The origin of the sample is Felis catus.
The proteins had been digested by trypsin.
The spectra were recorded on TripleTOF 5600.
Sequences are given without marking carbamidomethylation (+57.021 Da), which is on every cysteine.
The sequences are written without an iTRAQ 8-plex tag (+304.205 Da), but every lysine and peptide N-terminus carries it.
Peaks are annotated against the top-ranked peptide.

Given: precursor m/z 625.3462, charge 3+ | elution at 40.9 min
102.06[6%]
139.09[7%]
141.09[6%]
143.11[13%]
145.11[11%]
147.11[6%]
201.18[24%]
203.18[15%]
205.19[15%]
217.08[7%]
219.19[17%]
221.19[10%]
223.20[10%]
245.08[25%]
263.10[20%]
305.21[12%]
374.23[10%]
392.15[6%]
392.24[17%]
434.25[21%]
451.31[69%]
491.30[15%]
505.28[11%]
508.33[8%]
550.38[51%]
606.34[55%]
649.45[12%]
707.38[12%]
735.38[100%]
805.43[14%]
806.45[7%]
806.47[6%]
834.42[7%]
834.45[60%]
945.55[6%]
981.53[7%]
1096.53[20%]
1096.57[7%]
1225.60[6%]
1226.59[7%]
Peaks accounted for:
* 735.38 = b4
* 451.31 = y1
* 834.45 = b5
* 606.34 = b3
* 550.38 = y2
* 245.08 = int. DE
* 1096.53 = b7
* 392.24 = b1
* 491.30 = b2
* 649.45 = y3
* 305.21 = whole tag
* 707.38 = a4
* 217.08 = int. DE-CO
* 806.45 = a5
* 102.06 = immonium E
Peptide: SVDEVFDEVVK (confidence 0.99)
Modifications: only the fixed ones
Elemental formula: C70[13C]14H136N18[15N]2O27
Calculated mass: 1873.0294 Da
Precursor error: -6.7 ppm
Bond coverage: 9 of 10
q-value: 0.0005
Taxon: Felis catus
Observed mass: 1873.017 Da
Order not fixed by the main ion series: F6-D7